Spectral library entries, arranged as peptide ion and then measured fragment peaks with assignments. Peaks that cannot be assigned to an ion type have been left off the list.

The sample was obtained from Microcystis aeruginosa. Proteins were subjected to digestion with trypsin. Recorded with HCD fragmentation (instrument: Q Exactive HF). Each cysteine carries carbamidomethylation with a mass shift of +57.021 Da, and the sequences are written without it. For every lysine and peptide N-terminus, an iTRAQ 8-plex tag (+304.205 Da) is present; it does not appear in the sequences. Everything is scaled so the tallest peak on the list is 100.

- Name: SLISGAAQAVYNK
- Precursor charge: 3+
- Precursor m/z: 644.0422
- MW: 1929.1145
m/z            rel. int. (%)  annotation
--------------------------------------------
101.071        45             immonium Q
136.076        90             immonium Y
200.103        59             int GAA
216.098        21             int SGA
271.140        18             int AAQ
287.135        10             int SGAA
299.170        8              int QAV
305.209        52             whole tag
392.241        27             b1
451.314        100            y1
477.331        9              a2
487.316        21             b2-H2O
505.325        71             b2
548.334        13             y2-NH3
565.357        96             y2
590.412        9              a3
618.409        60             b3
687.431        7              b4-H2O
705.443        18             b4
728.420        71             y3
744.449        14             b5-H2O
762.462        74             b5
805.505        14             a6
827.486        19             y4
833.499        91             b6
898.528        15             y5
904.536        41             b7
1032.592       18             b8
1103.633       14             b9
Confidence: 99%